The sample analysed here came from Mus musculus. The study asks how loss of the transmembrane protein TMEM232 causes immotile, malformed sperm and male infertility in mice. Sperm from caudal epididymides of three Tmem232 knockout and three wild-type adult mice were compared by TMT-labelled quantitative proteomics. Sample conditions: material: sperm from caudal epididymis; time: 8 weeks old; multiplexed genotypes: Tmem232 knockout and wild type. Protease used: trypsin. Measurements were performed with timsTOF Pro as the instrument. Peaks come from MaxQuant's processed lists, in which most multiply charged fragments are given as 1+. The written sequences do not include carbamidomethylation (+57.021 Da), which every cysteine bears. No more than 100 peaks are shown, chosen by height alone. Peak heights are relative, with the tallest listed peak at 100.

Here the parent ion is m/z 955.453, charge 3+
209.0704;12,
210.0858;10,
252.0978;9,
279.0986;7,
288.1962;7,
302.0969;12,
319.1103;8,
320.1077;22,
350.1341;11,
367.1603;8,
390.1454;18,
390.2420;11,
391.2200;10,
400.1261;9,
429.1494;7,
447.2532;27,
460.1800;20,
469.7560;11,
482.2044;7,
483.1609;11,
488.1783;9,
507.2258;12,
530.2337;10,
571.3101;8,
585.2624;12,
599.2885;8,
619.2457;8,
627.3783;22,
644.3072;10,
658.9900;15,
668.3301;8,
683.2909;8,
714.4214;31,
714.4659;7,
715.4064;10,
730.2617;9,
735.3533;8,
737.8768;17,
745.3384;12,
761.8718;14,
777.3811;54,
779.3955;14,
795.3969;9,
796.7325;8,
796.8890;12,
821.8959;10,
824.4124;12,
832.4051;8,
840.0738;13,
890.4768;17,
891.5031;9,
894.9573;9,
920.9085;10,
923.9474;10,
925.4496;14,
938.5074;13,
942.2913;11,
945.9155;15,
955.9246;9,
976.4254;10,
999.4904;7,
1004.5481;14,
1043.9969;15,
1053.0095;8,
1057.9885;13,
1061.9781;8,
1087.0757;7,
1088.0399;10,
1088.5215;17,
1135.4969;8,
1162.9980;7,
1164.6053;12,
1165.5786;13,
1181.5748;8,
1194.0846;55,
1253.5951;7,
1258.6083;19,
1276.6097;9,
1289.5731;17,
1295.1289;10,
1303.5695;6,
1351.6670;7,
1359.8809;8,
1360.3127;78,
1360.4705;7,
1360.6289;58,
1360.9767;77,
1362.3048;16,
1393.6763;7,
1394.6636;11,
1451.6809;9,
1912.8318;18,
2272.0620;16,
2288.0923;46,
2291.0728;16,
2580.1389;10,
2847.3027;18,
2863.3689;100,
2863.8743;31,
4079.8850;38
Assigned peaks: 627.38 = y5, 714.42 = y6 +S, 938.51 = y8 +SH, 469.76 = y8^2+, 737.88 = y12^2+, 795.40 = y13^2+ +D, 923.95 = y15^2+ +WA, 2288.09 = y19, 1194.08 = y20^2+ +V, 279.10 = b2 +YD, 350.13 = b3 +A, 821.90 = y14-18^2+, 460.18 = b4-18
Peptide: YDAQVNAQQWADKCTFSHSPIELR (highly likely)
PTMs: only the fixed ones; Chemical formula: C125H186N36O40S; Monoisotopic mass: 2863.3348 Da; Explained intensity: 16%; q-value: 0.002; Protein: Cysteine-rich secretory protein 1 (Crisp1, Q03401); Neutral mass: 2863.337 Da; Order not fixed by the main ion series: Y1-D2, N6-Q9, W10-A11, K13-F16, S17-H18, P20-R24